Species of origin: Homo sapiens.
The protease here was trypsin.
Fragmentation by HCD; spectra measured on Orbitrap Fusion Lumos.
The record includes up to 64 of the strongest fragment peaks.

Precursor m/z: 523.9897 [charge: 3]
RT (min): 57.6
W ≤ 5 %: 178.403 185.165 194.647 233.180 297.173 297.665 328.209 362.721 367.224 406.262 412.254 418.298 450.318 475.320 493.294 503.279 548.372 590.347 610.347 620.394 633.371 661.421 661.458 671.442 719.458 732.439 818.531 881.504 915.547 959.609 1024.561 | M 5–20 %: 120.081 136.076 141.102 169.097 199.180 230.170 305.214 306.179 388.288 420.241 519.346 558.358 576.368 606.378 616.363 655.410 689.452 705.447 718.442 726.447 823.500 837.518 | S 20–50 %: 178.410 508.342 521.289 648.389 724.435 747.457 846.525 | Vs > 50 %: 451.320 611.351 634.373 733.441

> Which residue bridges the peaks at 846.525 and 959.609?
A difference of 113.084 is observed; it matches leucine or isoleucine (L/I), residue mass 113.084.

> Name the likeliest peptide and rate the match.
[TMTpro]-DTIVLLC[Carbamidomethyl]K[TMTpro]
Match probability: 99%

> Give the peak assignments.
451.320 [y(1) +K[TMTpro]]; 611.351 [y(2) +C[Carbamidomethyl]]; 306.179 [y(2)^2]; 724.435 [y(3) +L]; 362.721 [y(3)^2]; 837.518 [y(4) +L]; 420.241 [b(1) +[TMTpro]-D]; 521.289 [b(2) +T]; 634.373 [b(3) +I]; 733.441 [b(4) +V]; 846.525 [b(5) +L]; 959.609 [b(6) +L]; 297.665 [y(2)-17^2]; 503.279 [b(2)-18]; 616.363 [b(3)-18]; 493.294 [a(2)]; 606.378 [a(3)]; 705.447 [a(4)]; 818.531 [a(5)]; 305.214 [whole tag]

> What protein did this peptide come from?
Programmed cell death 6-interacting protein (PDCD6IP, Q8WUM4), residues 518 to 525.

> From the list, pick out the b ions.
b1, b2, b3, b4, b5 and b6.